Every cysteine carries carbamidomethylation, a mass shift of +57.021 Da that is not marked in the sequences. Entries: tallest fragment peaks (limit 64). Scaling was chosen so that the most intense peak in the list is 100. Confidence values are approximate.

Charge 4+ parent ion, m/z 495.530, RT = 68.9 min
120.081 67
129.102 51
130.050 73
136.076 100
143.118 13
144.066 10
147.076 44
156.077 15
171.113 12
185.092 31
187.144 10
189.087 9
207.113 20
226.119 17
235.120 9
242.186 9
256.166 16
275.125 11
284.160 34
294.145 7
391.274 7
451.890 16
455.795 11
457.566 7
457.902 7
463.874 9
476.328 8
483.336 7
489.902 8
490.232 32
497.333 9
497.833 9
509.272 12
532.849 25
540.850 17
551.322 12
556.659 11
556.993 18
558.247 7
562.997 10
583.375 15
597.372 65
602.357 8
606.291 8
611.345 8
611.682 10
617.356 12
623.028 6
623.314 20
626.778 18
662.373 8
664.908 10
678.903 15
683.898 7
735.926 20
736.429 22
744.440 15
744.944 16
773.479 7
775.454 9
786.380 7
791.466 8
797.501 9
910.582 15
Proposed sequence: [+42.0106]-AAVLKKRALAEYNKSFQ
Certainty: very strong, 99%
Elemental formula: C90H147N25O25 | Calculated monoisotopic mass: 1978.1000 Da | Explained intensity: 56% | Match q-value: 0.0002 | Protein match: Integrator complex subunit 4 (LOC113492844, A0A7E5VDK8) | Position in protein: 2-18 | Organism: Trichoplusia ni
Fragment assignments: imm. F at 120.081, y1-NH3 at 130.050, imm. Y at 136.076, int AV-CO at 143.118, y1 at 147.076, int AV at 171.113, b2 at 185.092, int LK at 242.186, a3 at 256.166, b3 at 284.160, y2 at 294.145, b9++ at 497.333, b9++ M+1 at 497.833, y4 at 509.272, b10++ at 532.849, b11++ at 597.372, y5-NH3 at 606.291, b16+++ at 611.682, y5 at 623.314, b12++ at 678.903, b13++ at 735.926, b13++ M+1 at 736.429, y6 at 786.380, b14-NH3++ at 791.466

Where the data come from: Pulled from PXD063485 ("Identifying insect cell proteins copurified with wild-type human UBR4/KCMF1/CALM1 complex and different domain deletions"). The sample was prepared from Trichoplusia ni. Enzymatic digestion was performed using Asp-N. Data were collected with HCD fragmentation on Orbitrap Exploris 480.